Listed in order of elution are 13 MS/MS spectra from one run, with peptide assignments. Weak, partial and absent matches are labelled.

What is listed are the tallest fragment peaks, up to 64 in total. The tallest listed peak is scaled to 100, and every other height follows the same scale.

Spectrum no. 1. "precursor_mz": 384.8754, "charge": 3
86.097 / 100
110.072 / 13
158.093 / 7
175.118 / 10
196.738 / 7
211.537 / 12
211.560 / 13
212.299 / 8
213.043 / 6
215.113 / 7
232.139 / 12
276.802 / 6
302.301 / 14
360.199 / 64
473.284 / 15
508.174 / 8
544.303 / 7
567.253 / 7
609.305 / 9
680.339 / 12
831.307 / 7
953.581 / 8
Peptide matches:
1. ISHAEAALGAGR (0.90)
Calculated monoisotopic mass: 1151.6047 Da; Protein: Uncharacterized protein (G6F51_011590, A0A9P7C4T1)
Ions assigned: {"86.097": "Imm-L/I", "360.199": "y4", "473.284": "y5", "110.072": "Imm-H", "232.139": "y2", "680.339": "b7", "175.118": "y1", "609.305": "b6", "158.093": "y1-NH3", "215.113": "y2-NH3"}

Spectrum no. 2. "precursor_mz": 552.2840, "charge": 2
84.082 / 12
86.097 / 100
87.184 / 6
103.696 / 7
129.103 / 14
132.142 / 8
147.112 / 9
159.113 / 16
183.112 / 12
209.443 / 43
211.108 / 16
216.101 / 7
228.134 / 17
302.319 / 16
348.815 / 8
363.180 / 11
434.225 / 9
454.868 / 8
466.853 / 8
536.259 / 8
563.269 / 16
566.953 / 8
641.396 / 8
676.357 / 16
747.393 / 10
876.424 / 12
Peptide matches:
1. LNEAIEASEK (0.99)
Calculated monoisotopic mass: 1102.5506 Da
Ions assigned: {"86.097": "Imm-L/I", "228.134": "b2", "676.357": "y6", "211.108": "b2-NH3", "563.269": "y5", "129.103": "y1-H2O", "876.424": "y8", "84.082": "Imm-K-NH3", "747.393": "y7", "434.225": "y4", "147.112": "y1"}

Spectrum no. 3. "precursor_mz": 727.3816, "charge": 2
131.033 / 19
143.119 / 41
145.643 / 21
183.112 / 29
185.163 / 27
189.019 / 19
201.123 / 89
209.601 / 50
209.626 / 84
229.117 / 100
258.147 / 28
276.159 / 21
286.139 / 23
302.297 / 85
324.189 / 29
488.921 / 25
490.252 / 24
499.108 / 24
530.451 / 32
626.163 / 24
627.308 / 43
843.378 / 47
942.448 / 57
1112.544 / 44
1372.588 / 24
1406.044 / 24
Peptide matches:
1. EVIGIVTDHVDEK (0.99)
Calculated monoisotopic mass: 1452.7460 Da
Ions assigned: {"229.117": "b2", "201.123": "a2", "942.448": "y8", "843.378": "y7", "1112.544": "y10", "627.308": "y5", "324.189": "b3-H2O", "258.147": "y2-H2O", "490.252": "y4", "276.159": "y2"}

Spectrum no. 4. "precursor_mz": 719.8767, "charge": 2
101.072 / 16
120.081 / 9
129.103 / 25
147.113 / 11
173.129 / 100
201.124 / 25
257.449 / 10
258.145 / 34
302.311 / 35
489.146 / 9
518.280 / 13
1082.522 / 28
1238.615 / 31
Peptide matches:
1. TVGVSNYSIEEIK (0.90)
Calculated monoisotopic mass: 1437.7351 Da
Ions assigned: {"173.129": "a2", "258.145": "b3", "1238.615": "y11", "1082.522": "y9", "201.124": "b2", "129.103": "y1-H2O", "518.280": "y4", "147.113": "y1"}

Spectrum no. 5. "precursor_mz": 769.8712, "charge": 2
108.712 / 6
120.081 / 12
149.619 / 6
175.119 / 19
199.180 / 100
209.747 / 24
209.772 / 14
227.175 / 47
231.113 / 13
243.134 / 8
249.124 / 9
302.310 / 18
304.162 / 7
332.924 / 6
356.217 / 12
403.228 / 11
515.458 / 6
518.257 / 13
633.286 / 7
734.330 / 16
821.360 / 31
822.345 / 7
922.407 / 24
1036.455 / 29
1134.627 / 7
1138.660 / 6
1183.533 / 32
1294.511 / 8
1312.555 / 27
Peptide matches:
1. LIEFNTSTDDVER (0.99)
Calculated monoisotopic mass: 1537.7260 Da; Protein: Maltose/galactoside acetyltransferase domain-containing protein (G6F51_010818, A0A9P6Y127)
Ions assigned: {"199.180": "a2", "227.175": "b2", "1183.533": "y10", "821.360": "y7", "1036.455": "y9", "1312.555": "y11", "922.407": "y8", "175.119": "y1", "734.330": "y6", "518.257": "y4", "120.081": "Imm-F", "356.217": "b3", "403.228": "y3", "243.134": "internal IE", "304.162": "y2", "633.286": "y5"}

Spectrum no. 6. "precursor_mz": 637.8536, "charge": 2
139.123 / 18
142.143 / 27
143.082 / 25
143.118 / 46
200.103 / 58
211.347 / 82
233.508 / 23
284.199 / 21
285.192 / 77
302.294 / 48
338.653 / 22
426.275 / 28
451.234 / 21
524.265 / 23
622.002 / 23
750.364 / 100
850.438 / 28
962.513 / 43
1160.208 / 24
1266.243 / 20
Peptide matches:
1. AAGIIVPETFEK (0.99)
Calculated monoisotopic mass: 1273.6918 Da
Ions assigned: {"750.364": "y6", "200.103": "b3", "962.513": "y8", "426.275": "b5", "143.082": "b2", "524.265": "y4", "284.199": "internal GII"}

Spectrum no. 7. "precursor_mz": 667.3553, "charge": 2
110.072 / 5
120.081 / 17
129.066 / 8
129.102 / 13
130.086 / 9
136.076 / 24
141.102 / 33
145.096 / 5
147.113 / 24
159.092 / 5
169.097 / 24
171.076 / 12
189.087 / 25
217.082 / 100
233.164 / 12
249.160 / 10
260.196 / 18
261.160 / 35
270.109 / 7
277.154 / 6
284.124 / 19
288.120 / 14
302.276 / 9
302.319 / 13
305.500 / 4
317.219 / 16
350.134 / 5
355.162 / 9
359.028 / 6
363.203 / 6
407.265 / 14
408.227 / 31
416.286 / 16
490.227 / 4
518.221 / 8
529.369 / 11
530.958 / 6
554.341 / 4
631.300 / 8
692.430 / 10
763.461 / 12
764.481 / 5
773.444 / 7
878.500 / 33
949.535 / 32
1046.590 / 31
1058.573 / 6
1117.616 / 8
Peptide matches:
1. TDAPADAYIVGLK (0.99)
Calculated monoisotopic mass: 1332.6925 Da
Ions assigned: {"217.082": "b2", "878.500": "y8", "141.102": "internal AP-CO", "949.535": "y9", "1046.590": "y10", "189.087": "a2", "136.076": "Imm-Y", "169.097": "internal AP", "147.113": "y1", "284.124": "internal DAP", "260.196": "y2", "416.286": "y4", "317.219": "y3", "288.120": "b3", "129.102": "y1-H2O", "529.369": "y5", "249.160": "internal YI-CO", "692.430": "y6", "130.086": "y1-NH3", "355.162": "internal DAPA", "1117.616": "y11", "518.221": "internal PADAY", "270.109": "b3-H2O", "277.154": "internal YI", "350.134": "internal DAY"}

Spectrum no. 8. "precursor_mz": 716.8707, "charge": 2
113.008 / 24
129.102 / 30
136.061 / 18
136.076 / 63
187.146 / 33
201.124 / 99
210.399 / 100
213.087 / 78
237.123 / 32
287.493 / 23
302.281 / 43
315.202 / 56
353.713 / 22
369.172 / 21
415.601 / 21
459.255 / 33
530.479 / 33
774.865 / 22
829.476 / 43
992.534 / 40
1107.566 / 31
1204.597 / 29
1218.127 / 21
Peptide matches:
1. DIPDYSLAVGSPAK (0.90)
Calculated monoisotopic mass: 1431.7246 Da
Ions assigned: {"201.124": "a2", "136.076": "Imm-Y", "315.202": "y3", "829.476": "y9", "992.534": "y10", "459.255": "y5", "1107.566": "y11", "129.102": "y1-H2O"}

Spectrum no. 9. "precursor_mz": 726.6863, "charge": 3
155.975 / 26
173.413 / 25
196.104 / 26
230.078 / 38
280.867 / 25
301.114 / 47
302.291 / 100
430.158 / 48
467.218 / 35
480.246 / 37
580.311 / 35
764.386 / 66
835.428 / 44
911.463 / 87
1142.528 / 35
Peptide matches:
1. DTLHLVNNESGYAANVFADK (0.90)
Calculated monoisotopic mass: 2177.0389 Da; Protein: NAD-specific glutamate dehydrogenase (G6F51_009878, A0A9P6Y3G0)
Ions assigned: {"764.386": "y7", "835.428": "y8", "480.246": "y4", "580.311": "b5", "467.218": "b4", "1142.528": "y11"}

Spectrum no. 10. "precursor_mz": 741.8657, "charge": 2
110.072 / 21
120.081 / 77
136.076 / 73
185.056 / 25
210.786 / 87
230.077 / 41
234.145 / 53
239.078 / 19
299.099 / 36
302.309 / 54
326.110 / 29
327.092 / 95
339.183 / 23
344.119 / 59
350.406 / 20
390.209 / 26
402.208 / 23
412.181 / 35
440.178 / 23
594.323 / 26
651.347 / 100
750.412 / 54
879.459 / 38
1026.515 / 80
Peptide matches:
1. DNGGIFEVGGGFVSK (0.99)
Calculated monoisotopic mass: 1481.7151 Da
Ions assigned: {"651.347": "y7", "327.092": "b4-NH3", "1026.515": "y10", "120.081": "Imm-F", "344.119": "b4", "750.412": "y8", "234.145": "y2", "230.077": "b2", "879.459": "y9", "326.110": "b4-H2O", "594.323": "y6", "440.178": "b5-NH3"}

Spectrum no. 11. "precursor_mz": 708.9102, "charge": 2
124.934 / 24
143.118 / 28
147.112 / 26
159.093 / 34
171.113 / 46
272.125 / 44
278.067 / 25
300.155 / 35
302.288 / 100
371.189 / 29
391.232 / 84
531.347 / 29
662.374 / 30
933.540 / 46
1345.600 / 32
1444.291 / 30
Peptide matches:
1. VAEAIASITGLPFK (0.99)
Calculated monoisotopic mass: 1415.8024 Da
Ions assigned: {"391.232": "y3", "171.113": "b2", "933.540": "y9", "272.125": "internal AEA", "300.155": "b3", "662.374": "y6", "371.189": "b4", "143.118": "a2", "147.112": "y1"}

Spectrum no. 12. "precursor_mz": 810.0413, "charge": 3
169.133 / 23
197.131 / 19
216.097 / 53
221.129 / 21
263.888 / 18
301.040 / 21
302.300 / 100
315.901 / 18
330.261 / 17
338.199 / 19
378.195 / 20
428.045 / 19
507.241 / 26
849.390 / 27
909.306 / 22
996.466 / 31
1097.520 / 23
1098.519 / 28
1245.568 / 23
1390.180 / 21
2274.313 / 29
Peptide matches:
1. NTENPVWNQTFTFNIDEGSSK (0.90)
Calculated monoisotopic mass: 2427.0979 Da
Ions assigned: {"216.097": "b2", "996.466": "y9", "1098.519": "y19-NH3²⁺", "849.390": "y8", "507.241": "y5", "1097.520": "y10", "378.195": "y4"}

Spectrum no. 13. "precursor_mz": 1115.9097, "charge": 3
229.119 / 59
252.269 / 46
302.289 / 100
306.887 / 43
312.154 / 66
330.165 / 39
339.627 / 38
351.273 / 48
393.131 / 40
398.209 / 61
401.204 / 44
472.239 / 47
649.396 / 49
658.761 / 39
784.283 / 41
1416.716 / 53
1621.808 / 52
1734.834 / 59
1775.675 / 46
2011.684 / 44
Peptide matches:
1. DLTAAQAQIEVVTTAVNGFTAASGYAGALGVHNK (0.60)
2. none of these (0.40)
Ions assigned: {"312.154": "b3-H2O", "398.209": "y3", "229.119": "b2", "1734.834": "y18", "1416.716": "y15", "472.239": "b5", "401.204": "b4", "330.165": "b3"}

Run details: Species listed for the study: Hordeum vulgare and Rhizopus arrhizus. Brewer's spent grain, a brewing side stream, was fermented in solid state with the edible fungus Rhizopus oryzae to make a protein-rich extract for food use. Proteomics characterised the protein composition of raw and fermented spent grain and of protein extracts made from fermented and non-fermented grain, including different fermentation times. The protease here was trypsin. Acquired on Q Exactive HF with HCD.